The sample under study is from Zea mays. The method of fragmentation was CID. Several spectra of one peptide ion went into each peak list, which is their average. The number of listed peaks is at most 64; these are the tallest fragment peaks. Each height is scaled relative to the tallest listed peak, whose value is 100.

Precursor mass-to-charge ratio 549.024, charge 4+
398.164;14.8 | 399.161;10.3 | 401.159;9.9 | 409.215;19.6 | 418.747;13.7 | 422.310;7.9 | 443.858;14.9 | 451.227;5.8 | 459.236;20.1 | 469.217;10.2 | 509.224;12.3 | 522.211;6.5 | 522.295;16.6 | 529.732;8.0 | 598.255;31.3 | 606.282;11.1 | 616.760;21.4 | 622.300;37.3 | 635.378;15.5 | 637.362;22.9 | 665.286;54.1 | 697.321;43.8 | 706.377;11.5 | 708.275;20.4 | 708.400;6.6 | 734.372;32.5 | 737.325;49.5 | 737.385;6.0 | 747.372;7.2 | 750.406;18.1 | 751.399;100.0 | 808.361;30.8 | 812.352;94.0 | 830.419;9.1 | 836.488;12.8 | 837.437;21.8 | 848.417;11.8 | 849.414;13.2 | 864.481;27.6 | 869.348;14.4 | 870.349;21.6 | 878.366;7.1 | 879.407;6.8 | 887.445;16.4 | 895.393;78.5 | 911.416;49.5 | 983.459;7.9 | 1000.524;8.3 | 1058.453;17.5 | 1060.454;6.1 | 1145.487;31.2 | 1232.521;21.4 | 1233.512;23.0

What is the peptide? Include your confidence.
1. KPKPDANIPSSYSADYFHR [0.99]

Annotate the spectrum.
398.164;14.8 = internal PDAN | 399.161;10.3 = n/a | 401.159;9.9 = n/a | 409.215;19.6 = n/a | 418.747;13.7 = n/a | 422.310;7.9 = n/a | 443.858;14.9 = y11+++ | 451.227;5.8 = n/a | 459.236;20.1 = y3 | 469.217;10.2 = n/a | 509.224;12.3 = n/a | 522.211;6.5 = internal PSSYS | 522.295;16.6 = n/a | 529.732;8.0 = y8++ | 598.255;31.3 = n/a | 606.282;11.1 = n/a | 616.760;21.4 = y10++ | 622.300;37.3 = y4 | 635.378;15.5 = n/a | 637.362;22.9 = b6 | 665.286;54.1 = y11++ | 697.321;43.8 = n/a | 706.377;11.5 = n/a | 708.275;20.4 = n/a | 708.400;6.6 = n/a | 734.372;32.5 = b7-NH3 | 737.325;49.5 = y5 | 737.385;6.0 = n/a | 747.372;7.2 = n/a | 750.406;18.1 = n/a | 751.399;100.0 = b7 | 808.361;30.8 = y6 | 812.352;94.0 = n/a | 830.419;9.1 = n/a | 836.488;12.8 = a8 | 837.437;21.8 = n/a | 848.417;11.8 = n/a | 849.414;13.2 = n/a | 864.481;27.6 = b8 | 869.348;14.4 = n/a | 870.349;21.6 = n/a | 878.366;7.1 = y7-NH3 | 879.407;6.8 = n/a | 887.445;16.4 = n/a | 895.393;78.5 = y7 | 911.416;49.5 = n/a | 983.459;7.9 = n/a | 1000.524;8.3 = n/a | 1058.453;17.5 = y8 | 1060.454;6.1 = n/a | 1145.487;31.2 = y9 | 1232.521;21.4 = y10 | 1233.512;23.0 = y10 isotope

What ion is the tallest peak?
At m/z 751.399: b7, corresponding to the first 7 residues (KPKPDAN), charge 1+.

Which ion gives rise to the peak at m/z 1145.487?
m/z 1145.487 represents y9, namely the last 9 residues (SYSADYFHR), charge 1+.